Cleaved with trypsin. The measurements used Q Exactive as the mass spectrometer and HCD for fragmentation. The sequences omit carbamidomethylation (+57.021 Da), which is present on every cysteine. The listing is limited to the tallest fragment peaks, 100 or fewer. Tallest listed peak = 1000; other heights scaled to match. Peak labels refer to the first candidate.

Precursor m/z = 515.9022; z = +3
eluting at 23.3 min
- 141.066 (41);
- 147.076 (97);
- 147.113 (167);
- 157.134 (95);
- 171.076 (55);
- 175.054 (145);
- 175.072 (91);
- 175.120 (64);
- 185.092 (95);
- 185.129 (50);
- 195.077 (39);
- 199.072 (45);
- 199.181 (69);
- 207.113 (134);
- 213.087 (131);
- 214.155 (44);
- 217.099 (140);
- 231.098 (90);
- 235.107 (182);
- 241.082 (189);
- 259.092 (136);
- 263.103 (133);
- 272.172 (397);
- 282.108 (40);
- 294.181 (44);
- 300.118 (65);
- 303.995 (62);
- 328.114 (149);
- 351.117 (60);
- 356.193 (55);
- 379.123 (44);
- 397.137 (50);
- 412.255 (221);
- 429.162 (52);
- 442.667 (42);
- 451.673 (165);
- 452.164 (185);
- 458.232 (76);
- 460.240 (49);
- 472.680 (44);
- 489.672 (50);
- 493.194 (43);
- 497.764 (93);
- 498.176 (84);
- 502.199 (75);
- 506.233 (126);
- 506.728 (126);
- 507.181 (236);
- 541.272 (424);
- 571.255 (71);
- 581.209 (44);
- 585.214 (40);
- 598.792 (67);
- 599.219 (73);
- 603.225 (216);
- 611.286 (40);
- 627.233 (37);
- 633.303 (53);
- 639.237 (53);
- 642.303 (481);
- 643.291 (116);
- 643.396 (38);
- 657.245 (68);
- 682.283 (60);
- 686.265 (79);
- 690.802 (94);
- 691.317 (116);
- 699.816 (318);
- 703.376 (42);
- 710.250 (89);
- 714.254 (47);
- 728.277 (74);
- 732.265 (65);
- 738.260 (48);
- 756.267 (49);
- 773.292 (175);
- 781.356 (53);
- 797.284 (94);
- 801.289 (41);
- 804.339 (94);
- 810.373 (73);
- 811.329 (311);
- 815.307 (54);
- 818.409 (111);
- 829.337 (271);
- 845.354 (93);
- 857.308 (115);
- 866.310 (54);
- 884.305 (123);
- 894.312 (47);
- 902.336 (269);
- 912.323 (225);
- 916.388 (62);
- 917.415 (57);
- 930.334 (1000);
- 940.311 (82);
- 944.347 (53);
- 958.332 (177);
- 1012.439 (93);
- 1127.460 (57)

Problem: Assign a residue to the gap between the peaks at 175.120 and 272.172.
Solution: The observed gap, 97.052, agrees with the residue mass of proline (P), 97.053.

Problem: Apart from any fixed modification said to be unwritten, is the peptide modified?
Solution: No modification to report.

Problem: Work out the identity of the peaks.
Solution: 175.120 is y1; 272.172 is y2; 541.272 is y9(2+); 598.792 is y10(2+); 642.303 is y11(2+); 699.816 is y12(2+); 263.103 is b2; 633.303 is y11-H2O(2+); 235.107 is a2; 282.108 is internal DSP-H2O; 300.118 is internal DSP

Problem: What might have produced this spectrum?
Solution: FDSDSPNPREEPR
Probability correct: 99%
Apparently also in the isolation window: DPDYQPPAK, charge 2, m/z 515.75; its peaks: 147.113 is y1; 213.087 is b2; 328.114 is b3; 412.255 is y4; 703.376 is y6; 818.409 is y7